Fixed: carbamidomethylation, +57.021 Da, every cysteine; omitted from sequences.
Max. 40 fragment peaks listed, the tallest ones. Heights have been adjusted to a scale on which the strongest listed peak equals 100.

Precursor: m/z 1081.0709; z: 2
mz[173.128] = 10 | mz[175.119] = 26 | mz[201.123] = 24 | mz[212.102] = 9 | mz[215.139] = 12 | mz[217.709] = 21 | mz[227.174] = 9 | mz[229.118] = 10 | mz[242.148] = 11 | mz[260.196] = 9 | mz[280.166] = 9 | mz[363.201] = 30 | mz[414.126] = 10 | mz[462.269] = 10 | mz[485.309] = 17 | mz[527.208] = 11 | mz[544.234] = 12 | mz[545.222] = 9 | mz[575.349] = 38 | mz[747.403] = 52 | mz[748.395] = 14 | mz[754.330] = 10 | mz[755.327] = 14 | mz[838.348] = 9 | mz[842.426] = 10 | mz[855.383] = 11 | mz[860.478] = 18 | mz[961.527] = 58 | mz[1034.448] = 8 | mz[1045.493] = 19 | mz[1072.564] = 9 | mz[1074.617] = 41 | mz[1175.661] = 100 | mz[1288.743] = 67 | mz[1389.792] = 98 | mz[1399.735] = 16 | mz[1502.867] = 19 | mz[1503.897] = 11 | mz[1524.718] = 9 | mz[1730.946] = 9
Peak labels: 175.119 -> y1, 363.201 -> y3, 462.269 -> y4, 575.349 -> y5, 747.403 -> y7, 860.478 -> y8, 961.527 -> y9, 1074.617 -> y10, 1175.661 -> y11, 1288.743 -> y12, 1389.792 -> y13, 1502.867 -> y14, 1730.946 -> y16, 229.118 -> b2, 545.222 -> b5, 527.208 -> b5-H2O, 754.330 -> b7-H2O, 755.327 -> b7-NH3, 855.383 -> b8-H2O, 201.123 -> a2, 1072.564 -> prec-NH3++, 215.139 -> internal LT
Best hit: EVSDNNLTLTLTLGDIVSTR
P(correct): 99%
Close rivals: none
PTMs: none | Mass error: -0.1 ppm | Explained intensity: 76% | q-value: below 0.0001 | Residues whose order the peaks leave open: E1-V2, S3-D4, G14-D15, S18-T19

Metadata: The origin of the sample is Danio rerio. Experimental condition: material: whole brain homogenate. Digestion was done with trypsin. Instrument | Q Exactive.